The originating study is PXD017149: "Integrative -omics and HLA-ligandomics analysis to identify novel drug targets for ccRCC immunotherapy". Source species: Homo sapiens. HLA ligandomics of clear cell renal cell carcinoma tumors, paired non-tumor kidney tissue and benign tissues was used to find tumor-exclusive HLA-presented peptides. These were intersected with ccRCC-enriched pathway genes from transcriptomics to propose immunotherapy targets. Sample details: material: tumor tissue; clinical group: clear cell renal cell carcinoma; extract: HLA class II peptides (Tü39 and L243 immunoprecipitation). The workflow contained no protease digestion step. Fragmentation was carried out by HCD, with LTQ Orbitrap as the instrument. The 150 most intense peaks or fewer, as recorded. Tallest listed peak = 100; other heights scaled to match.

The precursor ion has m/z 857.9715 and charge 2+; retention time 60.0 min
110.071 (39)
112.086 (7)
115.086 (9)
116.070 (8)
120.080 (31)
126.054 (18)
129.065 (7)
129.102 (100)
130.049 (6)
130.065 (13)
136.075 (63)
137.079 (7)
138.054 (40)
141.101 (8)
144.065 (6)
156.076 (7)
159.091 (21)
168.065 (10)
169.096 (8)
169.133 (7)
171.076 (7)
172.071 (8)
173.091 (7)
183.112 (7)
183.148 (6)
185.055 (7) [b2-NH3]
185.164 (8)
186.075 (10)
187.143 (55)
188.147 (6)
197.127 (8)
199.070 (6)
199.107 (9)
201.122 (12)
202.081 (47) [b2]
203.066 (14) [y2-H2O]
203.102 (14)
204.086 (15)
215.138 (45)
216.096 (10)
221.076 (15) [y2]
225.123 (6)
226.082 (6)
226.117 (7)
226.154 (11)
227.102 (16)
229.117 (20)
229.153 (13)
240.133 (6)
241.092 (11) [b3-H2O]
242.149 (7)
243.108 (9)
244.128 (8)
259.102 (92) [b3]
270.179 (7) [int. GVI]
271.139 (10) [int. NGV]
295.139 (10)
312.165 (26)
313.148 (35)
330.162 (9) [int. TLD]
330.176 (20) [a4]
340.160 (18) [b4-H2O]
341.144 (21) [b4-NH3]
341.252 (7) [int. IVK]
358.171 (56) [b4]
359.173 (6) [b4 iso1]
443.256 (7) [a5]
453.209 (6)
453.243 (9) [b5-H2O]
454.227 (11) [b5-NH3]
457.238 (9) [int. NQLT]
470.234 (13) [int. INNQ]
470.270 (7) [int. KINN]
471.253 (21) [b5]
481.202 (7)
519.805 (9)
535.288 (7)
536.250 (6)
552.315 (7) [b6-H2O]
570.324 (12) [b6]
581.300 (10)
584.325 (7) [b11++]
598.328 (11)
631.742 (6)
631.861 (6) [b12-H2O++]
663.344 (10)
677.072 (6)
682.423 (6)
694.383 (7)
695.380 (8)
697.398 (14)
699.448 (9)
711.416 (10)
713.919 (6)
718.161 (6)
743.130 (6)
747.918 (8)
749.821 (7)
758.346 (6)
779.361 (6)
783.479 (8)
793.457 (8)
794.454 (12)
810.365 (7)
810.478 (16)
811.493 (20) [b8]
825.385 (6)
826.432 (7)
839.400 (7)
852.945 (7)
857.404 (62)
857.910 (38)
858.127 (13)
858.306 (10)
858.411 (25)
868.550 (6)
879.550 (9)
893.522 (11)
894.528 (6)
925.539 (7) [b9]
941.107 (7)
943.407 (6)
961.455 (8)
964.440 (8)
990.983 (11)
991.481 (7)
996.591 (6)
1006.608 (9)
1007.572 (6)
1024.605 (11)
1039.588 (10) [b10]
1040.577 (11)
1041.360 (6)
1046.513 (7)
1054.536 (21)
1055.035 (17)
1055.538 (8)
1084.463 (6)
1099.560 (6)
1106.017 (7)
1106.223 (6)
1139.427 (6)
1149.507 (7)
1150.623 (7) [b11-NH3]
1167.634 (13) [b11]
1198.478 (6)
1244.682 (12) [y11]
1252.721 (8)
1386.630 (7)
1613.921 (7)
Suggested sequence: SNGVIVKINNQLTLDS [secure]
PTMs: none | Calculated mass: 1713.9261 Da | Share of listed intensity explained: 26% | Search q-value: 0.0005 | Protein: Apolipoprotein B-100 (APOB, P04114) | Position in protein: 2870-2885 | Taxon: Homo sapiens | Neutral mass: 1713.928 Da | Order not fixed by the main ion series: S1-N2, K7-I8, L12-L14, D15-S16